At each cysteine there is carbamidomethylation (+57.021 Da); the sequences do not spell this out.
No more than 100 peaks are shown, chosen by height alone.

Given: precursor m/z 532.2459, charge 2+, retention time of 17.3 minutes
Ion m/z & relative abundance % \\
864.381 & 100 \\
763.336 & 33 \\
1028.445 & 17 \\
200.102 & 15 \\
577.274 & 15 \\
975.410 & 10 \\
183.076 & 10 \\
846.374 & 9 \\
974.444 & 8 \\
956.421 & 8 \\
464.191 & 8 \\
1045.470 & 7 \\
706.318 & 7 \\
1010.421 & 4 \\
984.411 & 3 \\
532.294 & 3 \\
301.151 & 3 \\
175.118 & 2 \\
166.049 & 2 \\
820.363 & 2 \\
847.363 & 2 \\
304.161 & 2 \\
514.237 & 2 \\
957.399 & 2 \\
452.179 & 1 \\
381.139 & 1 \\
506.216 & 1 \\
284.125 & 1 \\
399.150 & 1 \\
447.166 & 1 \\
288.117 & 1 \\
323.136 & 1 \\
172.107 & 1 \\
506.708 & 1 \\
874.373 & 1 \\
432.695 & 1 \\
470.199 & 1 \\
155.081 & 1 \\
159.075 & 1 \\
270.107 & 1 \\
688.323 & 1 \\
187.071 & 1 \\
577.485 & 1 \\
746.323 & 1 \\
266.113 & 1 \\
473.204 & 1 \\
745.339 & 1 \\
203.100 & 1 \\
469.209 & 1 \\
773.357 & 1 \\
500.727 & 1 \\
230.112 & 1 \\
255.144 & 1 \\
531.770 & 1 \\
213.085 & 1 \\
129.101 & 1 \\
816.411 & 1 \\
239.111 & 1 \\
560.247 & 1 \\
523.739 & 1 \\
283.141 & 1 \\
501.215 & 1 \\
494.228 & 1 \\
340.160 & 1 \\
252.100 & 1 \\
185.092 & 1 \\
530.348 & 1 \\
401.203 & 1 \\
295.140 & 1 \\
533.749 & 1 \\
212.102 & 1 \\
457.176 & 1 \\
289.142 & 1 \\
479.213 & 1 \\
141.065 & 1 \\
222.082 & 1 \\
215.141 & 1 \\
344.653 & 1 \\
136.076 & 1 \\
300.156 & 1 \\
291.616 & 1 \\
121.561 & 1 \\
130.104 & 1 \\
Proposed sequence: AQTGELCER (near certain, 99%)
Modifications: only the fixed ones; Calculated monoisotopic mass: 1062.4764 Da; Precursor mass error: +0.8 ppm; Matched intensity: 77%; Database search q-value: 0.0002; Protein: GH21273p (BEST:LD29996, Q9VNA3); Observed mass: 1062.477 Da
Labelled peaks:
141.065  int(TG-18)
159.075  int(TG)
172.107  a2
175.118  y1
183.076  b2-17
187.071  int(GE)
200.102  b2
212.102  int(QT-18)
230.112  int(QT)
270.107  int(TGE-18)
283.141  b3-18
284.125  b3-17
288.117  int(TGE)
289.142  y4(2+)
300.156  int(GEL)
301.151  b3
304.161  y2
340.160  b4-18
344.653  y5-18(2+)
401.203  int(TGEL)
432.695  y7(2+)
447.166  y3-17
464.191  y3
469.209  b5-18
560.247  y4-17
577.274  y4
706.318  y5
763.336  y6
846.374  y7-18
847.363  y7-17
864.381  y7
974.444  y8-18
975.410  y8-17

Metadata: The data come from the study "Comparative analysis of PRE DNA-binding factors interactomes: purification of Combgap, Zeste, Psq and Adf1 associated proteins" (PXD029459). The sample was obtained from Drosophila melanogaster. Experimental condition: strain: S2 cells; material: nuclear extract; extract: immunoprecipitation eluate. The protein sample was treated with trypsin for digestion. Acquisition was done on Orbitrap Fusion Lumos.